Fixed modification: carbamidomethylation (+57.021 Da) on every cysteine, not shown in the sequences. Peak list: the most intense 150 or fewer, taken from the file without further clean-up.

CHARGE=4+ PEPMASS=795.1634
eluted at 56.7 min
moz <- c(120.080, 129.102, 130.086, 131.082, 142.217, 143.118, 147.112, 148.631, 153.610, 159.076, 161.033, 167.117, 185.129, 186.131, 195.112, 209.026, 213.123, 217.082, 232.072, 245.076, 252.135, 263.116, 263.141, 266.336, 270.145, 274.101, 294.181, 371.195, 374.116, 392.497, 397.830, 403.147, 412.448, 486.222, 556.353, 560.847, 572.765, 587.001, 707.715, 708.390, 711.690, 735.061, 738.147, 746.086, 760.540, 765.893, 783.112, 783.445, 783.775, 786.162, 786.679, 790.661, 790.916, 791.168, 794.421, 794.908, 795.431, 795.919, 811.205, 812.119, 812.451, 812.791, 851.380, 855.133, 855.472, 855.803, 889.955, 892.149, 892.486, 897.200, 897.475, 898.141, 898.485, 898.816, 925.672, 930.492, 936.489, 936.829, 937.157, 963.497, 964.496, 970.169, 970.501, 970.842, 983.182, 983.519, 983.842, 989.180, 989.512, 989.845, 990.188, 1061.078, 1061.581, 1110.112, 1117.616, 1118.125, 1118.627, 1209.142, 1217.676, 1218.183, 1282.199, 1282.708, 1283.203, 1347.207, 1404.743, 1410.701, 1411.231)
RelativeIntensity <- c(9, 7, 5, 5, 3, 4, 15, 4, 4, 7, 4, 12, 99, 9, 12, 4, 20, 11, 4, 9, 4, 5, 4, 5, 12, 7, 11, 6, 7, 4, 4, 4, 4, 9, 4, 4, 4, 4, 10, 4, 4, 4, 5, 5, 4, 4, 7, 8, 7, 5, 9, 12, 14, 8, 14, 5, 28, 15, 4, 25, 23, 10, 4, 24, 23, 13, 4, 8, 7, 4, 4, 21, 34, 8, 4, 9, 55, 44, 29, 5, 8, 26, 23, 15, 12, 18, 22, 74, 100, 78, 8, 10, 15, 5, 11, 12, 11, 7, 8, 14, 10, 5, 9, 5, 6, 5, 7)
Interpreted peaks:
  120.080 imm. F
  129.102 y1-H2O
  130.086 y1-NH3
  131.082 GT-CO internal
  147.112 y1
  159.076 GT internal
  185.129 a2
  186.131 a2 M+1
  195.112 b2-H2O
  213.123 b2
  217.082 TD internal
  245.076 DE internal
  252.135 b3-H2O
  270.145 b3
  274.101 GTD internal
  294.181 y2
  371.195 b4
  374.116 DEE internal
  403.147 GTDE internal
  486.222 b5
  707.715 y19+++
  783.112 y21+++
  783.445 y21+++ M+1
  783.775 y21+++ M+2
  790.661 prec-H2O++++
  790.916 prec-NH3++++
  791.168 prec-NH3++++ M+1
  812.119 y22+++
  812.451 y22+++ M+1
  812.791 y22+++ M+2
  855.133 y23+++
  855.472 y23+++ M+1
  855.803 y23+++ M+2
  897.475 y16++
  898.141 y24+++
  936.489 y25+++
  936.829 y25+++ M+1
  937.157 y25+++ M+2
  970.169 y26+++
  970.501 y26+++ M+1
  970.842 y26+++ M+2
  989.180 y27+++
  989.512 y27+++ M+1
  989.845 y27+++ M+2
  1061.078 y19++
  1061.581 y19++ M+1
  1117.616 y20++
  1118.125 y20++ M+1
  1118.627 y20++ M+2
  1209.142 y22-NH3++
  1217.676 y22++
  1218.183 y22++ M+1
  1282.199 y23++
  1282.708 y23++ M+1
  1283.203 y23++ M+2
Assignment: [+42.0106]-GLGTDEESILTLLTSRSNAQRQEISAAFK - 90%
Mods: acetylation on the N-terminus
Theoretical neutral mass: 3176.6313 Da
Precursor mass error: -2.2 ppm
Backbone bonds with an ion: 12 of 28
Protein match: Annexin A5 (ANXA5, P08758)
Location: 30-58
Order taken from the database: G1-L2, T11-L13, T14-A27

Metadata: Organism of origin: Homo sapiens. The protein sample was treated with trypsin for digestion. Fragmentation = HCD.